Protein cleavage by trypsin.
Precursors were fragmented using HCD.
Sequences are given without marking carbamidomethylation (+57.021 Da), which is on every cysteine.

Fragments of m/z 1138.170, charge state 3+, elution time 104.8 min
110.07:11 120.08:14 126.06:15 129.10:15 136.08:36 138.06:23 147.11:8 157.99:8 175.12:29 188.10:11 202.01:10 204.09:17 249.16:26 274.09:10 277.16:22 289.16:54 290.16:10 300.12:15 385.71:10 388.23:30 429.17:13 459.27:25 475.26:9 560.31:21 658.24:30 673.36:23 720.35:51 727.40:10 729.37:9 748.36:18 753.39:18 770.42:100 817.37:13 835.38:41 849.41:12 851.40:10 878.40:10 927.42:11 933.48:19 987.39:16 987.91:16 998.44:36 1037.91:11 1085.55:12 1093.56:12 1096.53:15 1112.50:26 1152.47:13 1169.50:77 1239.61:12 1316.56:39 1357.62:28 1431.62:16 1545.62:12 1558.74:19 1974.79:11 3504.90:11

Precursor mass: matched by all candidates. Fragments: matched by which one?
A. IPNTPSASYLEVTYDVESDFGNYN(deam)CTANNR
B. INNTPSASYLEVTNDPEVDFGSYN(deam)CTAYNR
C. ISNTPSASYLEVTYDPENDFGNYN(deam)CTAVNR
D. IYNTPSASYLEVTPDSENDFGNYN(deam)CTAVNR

It is D, IYNTPSASYLEVTPDSENDFGNYN(deam)CTAVNR.

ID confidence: 0.99
Peak annotations:
y1: 175.12
y2: 289.16
y3: 388.23
y4: 459.27
y5: 560.31
y6: 720.35
y7: 835.38
y8: 998.44
y9: 1112.50
y10: 1169.50
y11: 1316.56
y12: 1431.62
y13: 1545.62
y17++: 987.39
y18++: 1037.91
b2: 277.16
b11: 1239.61
y10-NH3: 1152.47
b7-H2O: 729.37
b8-NH3: 817.37
a2: 249.16
int. PDS: 300.12
int. PDSE: 429.17
int. PDSEND: 658.24
immonium F: 120.08
immonium Y: 136.08